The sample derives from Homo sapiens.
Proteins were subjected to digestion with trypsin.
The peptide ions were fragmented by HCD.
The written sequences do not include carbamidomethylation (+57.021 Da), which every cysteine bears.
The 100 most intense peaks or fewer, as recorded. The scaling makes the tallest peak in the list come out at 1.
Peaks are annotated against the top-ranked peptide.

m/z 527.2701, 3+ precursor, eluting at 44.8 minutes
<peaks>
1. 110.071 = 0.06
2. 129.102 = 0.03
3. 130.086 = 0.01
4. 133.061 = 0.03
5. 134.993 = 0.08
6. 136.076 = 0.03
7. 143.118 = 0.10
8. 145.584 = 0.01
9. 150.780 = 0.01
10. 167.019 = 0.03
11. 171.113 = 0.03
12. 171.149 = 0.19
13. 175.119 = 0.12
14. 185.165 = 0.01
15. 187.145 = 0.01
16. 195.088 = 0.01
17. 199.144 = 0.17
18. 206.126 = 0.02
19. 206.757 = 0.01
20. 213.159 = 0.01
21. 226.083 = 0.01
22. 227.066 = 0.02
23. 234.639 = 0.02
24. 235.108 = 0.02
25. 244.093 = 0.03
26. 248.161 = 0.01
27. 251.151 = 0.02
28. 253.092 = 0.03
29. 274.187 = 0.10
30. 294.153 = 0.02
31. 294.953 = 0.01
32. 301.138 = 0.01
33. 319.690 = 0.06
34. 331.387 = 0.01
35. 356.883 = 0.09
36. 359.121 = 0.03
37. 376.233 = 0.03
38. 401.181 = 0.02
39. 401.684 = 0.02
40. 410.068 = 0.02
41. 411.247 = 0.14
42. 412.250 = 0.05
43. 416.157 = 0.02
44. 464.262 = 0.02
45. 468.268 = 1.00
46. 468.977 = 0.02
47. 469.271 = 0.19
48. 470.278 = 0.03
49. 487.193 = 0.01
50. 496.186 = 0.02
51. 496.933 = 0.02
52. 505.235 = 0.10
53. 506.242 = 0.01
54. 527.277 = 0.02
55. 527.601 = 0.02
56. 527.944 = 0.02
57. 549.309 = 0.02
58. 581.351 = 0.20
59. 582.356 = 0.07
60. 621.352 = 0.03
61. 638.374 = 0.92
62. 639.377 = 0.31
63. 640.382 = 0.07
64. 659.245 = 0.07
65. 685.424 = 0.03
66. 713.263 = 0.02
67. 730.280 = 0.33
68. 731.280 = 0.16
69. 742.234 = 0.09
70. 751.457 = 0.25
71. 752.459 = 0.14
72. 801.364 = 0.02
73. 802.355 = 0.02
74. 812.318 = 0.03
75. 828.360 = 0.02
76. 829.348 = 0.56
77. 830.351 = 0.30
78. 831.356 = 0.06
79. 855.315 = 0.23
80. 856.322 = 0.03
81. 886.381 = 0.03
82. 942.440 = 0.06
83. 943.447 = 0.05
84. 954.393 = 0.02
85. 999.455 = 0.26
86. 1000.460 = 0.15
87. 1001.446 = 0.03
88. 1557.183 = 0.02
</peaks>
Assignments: y1 +R = 175.119 | y2 +V = 274.187 | y3 +H = 411.247 | y3++ = 206.126 | y4 +G = 468.268 | y4++ = 234.639 | y5 +L = 581.351 | y6 +G = 638.374 | y6++ = 319.690 | y7 +L = 751.457 | y7++ = 376.233 | b2 +N[Deamidated]Q = 244.093 | b3 +D = 359.121 | b4 +H = 496.186 | b5 +Y = 659.245 | b6 +A = 730.280 | b7 +V = 829.348 | b8 +L = 942.440 | b9 +G = 999.455 | y6-NH3 = 621.352 | b2-H2O = 226.083 | b2-NH3 = 227.066 | b7-NH3 = 812.318 | int. AV-CO = 143.118 | int. AV = 171.113 | int. VL-CO = 185.165 | int. GH = 195.088 | int. VL = 213.159 | int. YA = 235.108 | int. DH = 253.092 | int. DHY = 416.157 | int. DHYA = 487.193 | immonium H = 110.071 | immonium Y = 136.076 | y3 M+1 = 412.250 | y4 M+1 = 469.271 | y4 M+2 = 470.278 | y5 M+1 = 582.356 | y6 M+1 = 639.377 | y6 M+2 = 640.382 | b6 M+1 = 731.280 | y7 M+1 = 752.459 | b7 M+1 = 830.351 | b7 M+2 = 831.356 | b8 M+1 = 943.447 | b9 M+1 = 1000.460
Best match: N[Deamidated]QDHYAVLGLGHVR
Assignment confidence: fair
Not ruled out: NQ[Deamidated]DHYAVLGLGHVR (speculative)
The peaks do not settle the modification site.
Source protein: DnaJ homolog subfamily C member 2 (DNAJC2, Q99543)
Organism: Homo sapiens
Neutral mass: 1578.788 Da